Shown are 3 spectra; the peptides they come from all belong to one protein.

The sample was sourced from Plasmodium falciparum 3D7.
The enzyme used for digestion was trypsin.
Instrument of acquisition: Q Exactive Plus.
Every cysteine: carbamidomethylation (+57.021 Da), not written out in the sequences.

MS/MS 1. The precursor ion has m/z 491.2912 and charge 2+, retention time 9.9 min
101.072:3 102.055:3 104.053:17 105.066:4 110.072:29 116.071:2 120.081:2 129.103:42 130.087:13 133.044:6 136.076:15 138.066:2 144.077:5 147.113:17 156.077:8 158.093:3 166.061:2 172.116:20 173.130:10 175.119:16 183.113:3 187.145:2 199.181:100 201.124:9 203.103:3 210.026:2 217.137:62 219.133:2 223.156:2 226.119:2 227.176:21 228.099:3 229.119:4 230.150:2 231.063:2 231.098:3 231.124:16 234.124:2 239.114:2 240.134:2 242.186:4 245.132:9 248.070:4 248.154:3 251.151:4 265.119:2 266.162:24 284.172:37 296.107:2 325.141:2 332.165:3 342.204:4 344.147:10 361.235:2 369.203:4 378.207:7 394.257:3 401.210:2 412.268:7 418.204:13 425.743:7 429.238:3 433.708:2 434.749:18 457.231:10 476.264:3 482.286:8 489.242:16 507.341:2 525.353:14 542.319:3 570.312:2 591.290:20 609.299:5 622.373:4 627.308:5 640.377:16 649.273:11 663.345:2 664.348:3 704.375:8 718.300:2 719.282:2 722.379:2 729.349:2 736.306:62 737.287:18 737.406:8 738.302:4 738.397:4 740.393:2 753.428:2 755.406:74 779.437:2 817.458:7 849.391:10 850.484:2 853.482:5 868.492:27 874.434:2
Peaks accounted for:
* 199.181 = a2
* 755.406 = y6
* 129.103 = y1-H2O
* 284.172 = y2
* 110.072 = H immonium
* 868.492 = y7
* 266.162 = y2-H2O
* 227.176 = b2
* 434.749 = y7^2
* 147.113 = y1
* 640.377 = y5
* 525.353 = y4
* 130.087 = y1-NH3
* 344.147 = internal LDD
* 457.231 = b4
* 201.124 = internal LD-CO
* 482.286 = prec-H2O^2
* 378.207 = y6^2
* 425.743 = y7-H2O^2
* 817.458 = b7-H2O
* 412.268 = y3
* 229.119 = internal LD
* 369.203 = y6-H2O^2
* 242.186 = internal LK
* 342.204 = b3
* 622.373 = y5-H2O
* 429.238 = a4
* 542.319 = a5
* 394.257 = y3-H2O
* 850.484 = y7-H2O
* 507.341 = y4-H2O
* 570.312 = b5
* 231.063 = internal DD
Proposed peptides:
* LLDDLKHK [99%]

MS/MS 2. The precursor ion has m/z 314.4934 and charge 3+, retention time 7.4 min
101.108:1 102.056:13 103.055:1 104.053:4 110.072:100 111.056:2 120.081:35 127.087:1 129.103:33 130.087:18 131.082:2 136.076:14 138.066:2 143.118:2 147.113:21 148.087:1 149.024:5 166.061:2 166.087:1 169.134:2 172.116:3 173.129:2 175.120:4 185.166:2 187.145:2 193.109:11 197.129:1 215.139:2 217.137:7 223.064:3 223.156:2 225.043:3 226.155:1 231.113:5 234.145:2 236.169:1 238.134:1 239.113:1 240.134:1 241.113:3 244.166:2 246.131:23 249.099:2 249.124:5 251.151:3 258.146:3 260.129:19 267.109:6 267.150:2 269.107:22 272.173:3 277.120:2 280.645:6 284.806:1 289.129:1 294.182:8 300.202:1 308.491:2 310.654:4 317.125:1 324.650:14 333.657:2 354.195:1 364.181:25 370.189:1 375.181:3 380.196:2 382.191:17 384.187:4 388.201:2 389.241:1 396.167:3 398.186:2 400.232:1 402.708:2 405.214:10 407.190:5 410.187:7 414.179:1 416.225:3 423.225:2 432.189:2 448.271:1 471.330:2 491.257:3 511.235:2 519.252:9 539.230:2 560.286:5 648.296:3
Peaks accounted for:
* 110.072 = H immonium
* 120.081 = F immonium
* 129.103 = y1-H2O
* 364.181 = b3-H2O
* 269.107 = b2
* 147.113 = y1
* 260.129 = b4^2
* 130.087 = y1-NH3
* 382.191 = b3
* 324.650 = b5^2
* 102.056 = E immonium
* 405.214 = y3-H2O
* 519.252 = b4
* 294.182 = y2
* 267.109 = internal HE
* 280.645 = y4^2
* 560.286 = y4
* 249.124 = internal EF-CO
* 104.053 = M immonium
* 396.167 = internal HEF-H2O
* 491.257 = a4
* 648.296 = b5
* 251.151 = internal IH
* 241.113 = a2
* 380.196 = internal IHE
* 249.099 = internal HE-H2O
* 277.120 = internal EF
* 423.225 = y3
* 398.186 = b6^2
* 223.156 = internal IH-CO
* 308.491 = prec-H2O^3
* 511.235 = internal MIHE
* 402.708 = y6^2
* 239.113 = internal HE-CO
* 101.108 = K immonium
* 414.179 = internal HEF
* 354.195 = a3
Proposed peptides:
* HMIHEFK [99%]

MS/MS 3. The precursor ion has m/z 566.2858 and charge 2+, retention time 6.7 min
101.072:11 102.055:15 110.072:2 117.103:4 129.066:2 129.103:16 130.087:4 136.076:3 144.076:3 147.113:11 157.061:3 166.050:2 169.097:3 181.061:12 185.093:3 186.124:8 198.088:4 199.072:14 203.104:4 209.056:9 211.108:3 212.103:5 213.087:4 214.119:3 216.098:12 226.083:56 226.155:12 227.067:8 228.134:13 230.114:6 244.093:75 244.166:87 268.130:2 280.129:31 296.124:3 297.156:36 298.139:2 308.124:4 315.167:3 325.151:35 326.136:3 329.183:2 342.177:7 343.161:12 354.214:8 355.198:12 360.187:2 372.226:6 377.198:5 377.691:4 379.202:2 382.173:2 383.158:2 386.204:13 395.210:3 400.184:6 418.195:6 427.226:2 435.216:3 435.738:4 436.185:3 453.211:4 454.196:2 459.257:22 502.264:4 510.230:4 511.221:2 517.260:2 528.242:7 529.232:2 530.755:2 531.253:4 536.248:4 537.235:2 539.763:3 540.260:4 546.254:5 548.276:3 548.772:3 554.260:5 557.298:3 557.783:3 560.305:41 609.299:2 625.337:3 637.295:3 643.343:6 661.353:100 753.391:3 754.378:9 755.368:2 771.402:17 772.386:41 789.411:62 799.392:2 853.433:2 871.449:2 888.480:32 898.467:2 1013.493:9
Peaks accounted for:
* 661.353 = y6
* 244.166 = y2
* 244.093 = b2
* 789.411 = y7
* 226.083 = b2-H2O
* 772.386 = y7-NH3
* 560.305 = y5
* 325.151 = b3-H2O
* 888.480 = y8
* 459.257 = y4
* 771.402 = y7-H2O
* 129.103 = y1-H2O
* 102.055 = a1
* 228.134 = internal VQ
* 386.204 = y7-H2O^2
* 226.155 = y2-H2O
* 216.098 = a2
* 355.198 = y3-NH3
* 343.161 = b3
* 101.072 = Q immonium
* 147.113 = y1
* 186.124 = internal NV-CO
* 354.214 = y3-H2O
* 227.067 = b2-NH3
* 342.177 = internal NVQ
* 372.226 = y3
* 418.195 = internal QTTS
* 230.114 = internal QT
* 643.343 = y6-H2O
* 212.103 = internal QT-H2O
* 554.260 = b5-H2O
* 203.104 = internal TT
* 130.087 = y1-NH3
* 453.211 = b4-H2O
* 435.738 = y8-H2O^2
* 185.093 = internal TT-H2O
* 326.136 = b3-NH3
* 315.167 = a3
* 395.210 = y7^2
* 214.119 = internal NV
* 329.183 = internal VQT
* 454.196 = b4-NH3
* 871.449 = y8-NH3
Proposed peptides:
* ENVQTTSQPK [99%]

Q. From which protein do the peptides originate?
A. Exported protein 3 (PF3D7_1024800, Q8IJF6).

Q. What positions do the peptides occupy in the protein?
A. HMIHEFK (616-622), LLDDLKHK (845-852), ENVQTTSQPK (1159-1168).

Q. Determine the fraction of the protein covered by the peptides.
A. Covered: 25 of 1464 residues = 2%.